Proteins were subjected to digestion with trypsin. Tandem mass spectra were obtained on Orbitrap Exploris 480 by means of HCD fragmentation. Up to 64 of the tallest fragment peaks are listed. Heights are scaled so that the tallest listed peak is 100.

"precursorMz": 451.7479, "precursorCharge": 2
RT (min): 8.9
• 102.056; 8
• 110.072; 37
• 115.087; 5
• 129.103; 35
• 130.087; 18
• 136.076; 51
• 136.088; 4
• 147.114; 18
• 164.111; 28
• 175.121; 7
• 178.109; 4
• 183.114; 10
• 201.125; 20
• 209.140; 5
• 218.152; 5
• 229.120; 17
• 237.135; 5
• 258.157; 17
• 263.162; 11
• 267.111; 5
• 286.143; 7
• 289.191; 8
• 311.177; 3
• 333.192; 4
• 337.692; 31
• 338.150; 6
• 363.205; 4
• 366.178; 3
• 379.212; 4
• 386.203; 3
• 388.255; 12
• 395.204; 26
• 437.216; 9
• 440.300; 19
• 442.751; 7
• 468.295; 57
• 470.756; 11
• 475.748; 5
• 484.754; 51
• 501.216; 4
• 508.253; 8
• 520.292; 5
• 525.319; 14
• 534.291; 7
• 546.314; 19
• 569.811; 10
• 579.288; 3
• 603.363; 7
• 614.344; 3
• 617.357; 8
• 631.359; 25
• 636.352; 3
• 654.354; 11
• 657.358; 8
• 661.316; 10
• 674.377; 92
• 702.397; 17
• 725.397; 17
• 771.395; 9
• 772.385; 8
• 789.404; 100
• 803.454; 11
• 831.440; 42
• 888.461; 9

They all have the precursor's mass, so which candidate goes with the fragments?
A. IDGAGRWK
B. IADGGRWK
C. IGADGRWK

Final answer: A, IDGAGRWK. The b and y ions that match come to 10 for A, 5 for B and 5 for C.

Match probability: 99%
Annotation: y7 789.404; y6 674.377; y1-H2O 129.103; y6++ 337.692; y7++ 395.204; a2 201.125; y4 546.314; y1 147.114; y1-NH3 130.087; b2 229.120; y7-H2O 771.395; y6-NH3 657.358; y7-NH3 772.385; y5 617.357; b3 286.143; y2 333.192; y7-H2O++ 386.203
Likely co-fragmented peptide: RTPLYAEHVAAK [z=3] - y2 218.152; b2 258.157; y3 289.191; y4 388.255; b4 468.295; y5 525.319; b5 631.359; b6 702.397; y7 725.397; b7 831.440; y8 888.461